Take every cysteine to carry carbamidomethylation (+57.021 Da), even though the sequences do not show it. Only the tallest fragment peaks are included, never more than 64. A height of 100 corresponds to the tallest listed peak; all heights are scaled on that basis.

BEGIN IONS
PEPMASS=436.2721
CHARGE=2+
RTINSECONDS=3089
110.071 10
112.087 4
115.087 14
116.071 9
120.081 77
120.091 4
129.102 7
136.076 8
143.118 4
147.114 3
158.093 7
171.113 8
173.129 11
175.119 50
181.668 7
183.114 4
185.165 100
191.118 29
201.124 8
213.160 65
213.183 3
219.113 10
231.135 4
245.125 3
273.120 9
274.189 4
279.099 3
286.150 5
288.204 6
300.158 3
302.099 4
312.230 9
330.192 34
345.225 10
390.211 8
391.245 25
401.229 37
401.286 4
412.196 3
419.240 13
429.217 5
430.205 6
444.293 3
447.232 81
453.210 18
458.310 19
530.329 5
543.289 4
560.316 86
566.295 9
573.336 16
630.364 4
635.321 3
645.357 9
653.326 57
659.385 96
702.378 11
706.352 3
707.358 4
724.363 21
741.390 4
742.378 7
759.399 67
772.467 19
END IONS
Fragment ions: 175.12 is y1, 390.21 is y4, 447.23 is y5, 560.32 is y6, 659.39 is y7, 330.19 is y7++, 772.47 is y8, 213.16 is b2, 312.23 is b3, 158.09 is y1-NH3, 286.15 is y3-NH3, 429.22 is y5-H2O, 430.21 is y5-NH3, 543.29 is y6-NH3, 185.17 is a2, 273.12 is int(GSGA), 112.09 is R-NH3 immonium
Assignment: VLVIGSGAR (prob. 99%)
Elemental formula: C38H70N12O11
Theoretical neutral mass: 870.5287 Da
Precursor mass error: +1.1 ppm
Share of listed intensity explained: 50%
Bonds covered: 6 of 8
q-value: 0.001
From protein: Phosphoribosylamine--glycine ligase (purD, P9WHM9)
Residues: 3-11
Organism: Mycobacterium tuberculosis
Order taken from the database: S6-A8
Probable second peptide in the scan: LGEDLAVR (2+), giving 171.11 is b2, 274.19 is y2, 300.16 is b3, 345.23 is y3, 458.31 is y4, 573.34 is y5, 702.38 is y6, 759.40 is y7

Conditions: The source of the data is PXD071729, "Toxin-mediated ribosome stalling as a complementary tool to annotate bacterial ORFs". The sample analysed here came from Mycobacterium tuberculosis H37Rv. Enzyme used for proteolysis: trypsin. Mass spectrometer used: Orbitrap Eclipse.